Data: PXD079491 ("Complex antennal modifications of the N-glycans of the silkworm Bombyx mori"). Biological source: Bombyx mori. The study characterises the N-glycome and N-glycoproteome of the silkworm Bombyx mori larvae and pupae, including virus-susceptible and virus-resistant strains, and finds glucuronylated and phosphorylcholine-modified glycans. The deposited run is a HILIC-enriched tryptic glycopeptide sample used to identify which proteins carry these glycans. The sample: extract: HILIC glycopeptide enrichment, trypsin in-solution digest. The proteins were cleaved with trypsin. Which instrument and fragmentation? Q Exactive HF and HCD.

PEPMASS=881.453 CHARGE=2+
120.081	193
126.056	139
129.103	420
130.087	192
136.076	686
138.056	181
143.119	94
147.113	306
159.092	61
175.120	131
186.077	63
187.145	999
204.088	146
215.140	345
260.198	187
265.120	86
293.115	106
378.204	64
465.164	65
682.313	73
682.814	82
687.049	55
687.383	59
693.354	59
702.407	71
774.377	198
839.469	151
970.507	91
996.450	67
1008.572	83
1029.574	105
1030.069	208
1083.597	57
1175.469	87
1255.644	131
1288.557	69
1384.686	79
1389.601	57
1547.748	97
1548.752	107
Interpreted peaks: {"129.10": "y_1-H2O", "130.09": "y_1-NH3", "136.08": "immonium Y", "147.11": "y_1", "187.15": "a_2", "215.14": "b_2", "260.20": "y_2", "265.12": "internal YE-CO", "293.12": "internal YE", "378.20": "b_3", "465.16": "internal YEGD", "702.41": "y_6", "774.38": "y_13^2+", "839.47": "y_7", "970.51": "y_8", "1083.60": "y_9", "1255.64": "y_11", "1384.69": "y_12", "1389.60": "b_12", "1547.75": "y_13", "1548.75": "y_13 isotope"}
Top hit: TIYEGDLMHEEAILK - high, 99%
Mods: none; Elemental formula: C78H124N18O26S; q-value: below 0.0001; Measured neutral mass: 1760.891 Da; Stretches of unproven order: T1-I2, G5-D6, E10-A12